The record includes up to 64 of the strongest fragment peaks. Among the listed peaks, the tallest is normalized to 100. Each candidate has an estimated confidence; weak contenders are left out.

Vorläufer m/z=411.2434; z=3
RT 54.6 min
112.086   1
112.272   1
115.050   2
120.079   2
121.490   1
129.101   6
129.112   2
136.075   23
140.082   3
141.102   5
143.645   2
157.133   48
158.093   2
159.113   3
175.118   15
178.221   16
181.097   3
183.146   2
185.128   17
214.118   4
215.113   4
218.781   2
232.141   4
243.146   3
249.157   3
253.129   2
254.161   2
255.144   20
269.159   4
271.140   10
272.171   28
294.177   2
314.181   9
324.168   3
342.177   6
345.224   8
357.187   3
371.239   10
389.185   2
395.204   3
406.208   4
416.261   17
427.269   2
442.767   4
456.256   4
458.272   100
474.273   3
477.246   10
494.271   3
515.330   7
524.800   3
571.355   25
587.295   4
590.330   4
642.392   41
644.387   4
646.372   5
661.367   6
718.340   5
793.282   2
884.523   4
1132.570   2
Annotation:
175.118 y1+
272.171 y2+
371.239 y3+
458.272 y4+
571.355 y5+
642.392 y6+
884.523 y7+
442.767 y7++
185.128 b2+
590.330 b4+
661.367 b5+
158.093 y1-NH3+
254.161 y2-H2O+
255.144 y2-NH3+
157.133 a2+
314.181 internal K(gg)A
406.208 internal YK(gg)
477.246 internal YK(gg)A
112.086 Imm-R-NH3
129.112 Imm-R
136.075 Imm-Y
Ranking:
#1 ALYK(gg)AISVPR, 0.99
PTMs: a diglycine remnant of ubiquitin on K4; Elemental formula: C56H94N16O15; Precursor mass error: -0.1 ppm; Matched intensity: 69%; From protein: Desmoplakin (DSP, P15924); Protein positions: 151-160; Protein's organism: Homo sapiens; Neutral mass: 1230.708 Da; Stretches of unproven order: A1-L2

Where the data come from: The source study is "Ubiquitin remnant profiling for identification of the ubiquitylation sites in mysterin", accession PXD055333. The sample comes from Homo sapiens. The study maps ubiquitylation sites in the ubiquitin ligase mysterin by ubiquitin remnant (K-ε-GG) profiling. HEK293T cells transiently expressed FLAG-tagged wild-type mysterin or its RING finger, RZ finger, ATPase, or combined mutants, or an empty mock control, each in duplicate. Sample details: strain: HEK293T; material: cells; extract: K-ε-GG ubiquitin remnant peptide enrichment. Digestion enzyme: trypsin. The instrument in this experiment was Orbitrap Fusion Lumos; ions were fragmented by HCD.